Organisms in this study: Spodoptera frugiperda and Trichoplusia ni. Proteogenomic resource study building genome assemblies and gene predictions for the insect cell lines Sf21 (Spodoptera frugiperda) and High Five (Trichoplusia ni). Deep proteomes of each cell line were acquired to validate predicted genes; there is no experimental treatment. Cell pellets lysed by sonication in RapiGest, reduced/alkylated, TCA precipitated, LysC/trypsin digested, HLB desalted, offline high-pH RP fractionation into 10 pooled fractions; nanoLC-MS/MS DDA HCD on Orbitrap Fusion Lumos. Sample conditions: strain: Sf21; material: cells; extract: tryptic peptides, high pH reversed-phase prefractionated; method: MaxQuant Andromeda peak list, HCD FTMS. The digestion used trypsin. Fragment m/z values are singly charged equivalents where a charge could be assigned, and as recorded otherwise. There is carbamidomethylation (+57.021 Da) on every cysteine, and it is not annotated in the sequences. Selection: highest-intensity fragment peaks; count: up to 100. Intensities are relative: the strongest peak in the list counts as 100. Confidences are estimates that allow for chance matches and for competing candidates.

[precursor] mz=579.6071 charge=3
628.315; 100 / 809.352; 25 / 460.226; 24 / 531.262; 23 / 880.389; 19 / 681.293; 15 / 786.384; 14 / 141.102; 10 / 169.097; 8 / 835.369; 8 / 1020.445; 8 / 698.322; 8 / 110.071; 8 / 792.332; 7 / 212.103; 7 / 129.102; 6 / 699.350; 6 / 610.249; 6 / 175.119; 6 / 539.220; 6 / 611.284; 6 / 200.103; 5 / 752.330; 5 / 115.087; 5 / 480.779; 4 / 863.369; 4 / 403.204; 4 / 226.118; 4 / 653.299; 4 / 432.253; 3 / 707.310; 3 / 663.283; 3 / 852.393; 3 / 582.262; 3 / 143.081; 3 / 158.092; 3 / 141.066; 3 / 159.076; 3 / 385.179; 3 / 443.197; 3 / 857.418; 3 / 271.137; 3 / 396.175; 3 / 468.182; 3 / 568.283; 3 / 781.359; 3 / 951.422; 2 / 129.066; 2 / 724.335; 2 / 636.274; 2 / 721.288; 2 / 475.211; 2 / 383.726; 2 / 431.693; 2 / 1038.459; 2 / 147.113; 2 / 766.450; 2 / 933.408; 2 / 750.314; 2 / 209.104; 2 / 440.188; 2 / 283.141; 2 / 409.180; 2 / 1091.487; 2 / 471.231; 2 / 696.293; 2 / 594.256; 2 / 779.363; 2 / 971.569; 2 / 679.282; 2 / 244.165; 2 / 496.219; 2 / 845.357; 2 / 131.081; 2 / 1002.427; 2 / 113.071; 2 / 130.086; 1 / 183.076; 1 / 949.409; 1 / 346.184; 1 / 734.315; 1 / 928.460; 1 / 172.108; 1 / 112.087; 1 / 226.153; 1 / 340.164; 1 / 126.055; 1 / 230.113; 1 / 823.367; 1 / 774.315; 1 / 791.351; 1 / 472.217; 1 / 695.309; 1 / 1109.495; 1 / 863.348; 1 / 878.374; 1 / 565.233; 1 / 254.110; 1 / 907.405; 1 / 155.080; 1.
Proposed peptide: GGSEHAAAQAASAPAGGGGGR - 0.99
Modifications: none; Chemical formula: C68H109N27O27; Calculated mass: 1735.7986 Da; Intensity explained: 78%; Bond coverage: 13 of 20; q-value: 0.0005; Precursor neutral mass: 1735.799 Da
Fragment assignments: y8 (628.32), b9 (809.35), y6 (460.23), y7 (531.26), b10 (880.39), b8 (681.29), y10 (786.38), internal AP-CO (141.10), internal AP (169.10), b12-H2O (1020.45), imm(H) (110.07), b9-NH3 (792.33), internal AAS-H2O (212.10), y9 (699.35), y1 (175.12), b6 (539.22), y8-NH3 (611.28), internal AQ (200.10), internal AA-CO (115.09), b10-NH3 (863.37), y5 (403.20), internal PAG (226.12), a8 (653.30), b8-H2O (663.28), a10 (852.39), internal AA (143.08), y1-NH3 (158.09), internal AS-H2O (141.07), internal AS (159.08), y10-NH3(2+) (385.18), y6-NH3 (443.20), y11 (857.42), b9-H2O(2+) (396.18), b5 (468.18), a9 (781.36), b11 (951.42), internal AG (129.07), b10-H2O(2+) (431.69), b12 (1038.46), b11-H2O (933.41), internal HA (209.10), a5 (440.19), internal PAGG (283.14), internal EHAA (409.18), b13-H2O (1091.49), internal AS-CO (131.08), y4 (346.18), y12 (928.46), internal AQ-CO (172.11), imm(R-NH3) (112.09), internal PAGGG (340.16), internal AAS (230.11), b13 (1109.50)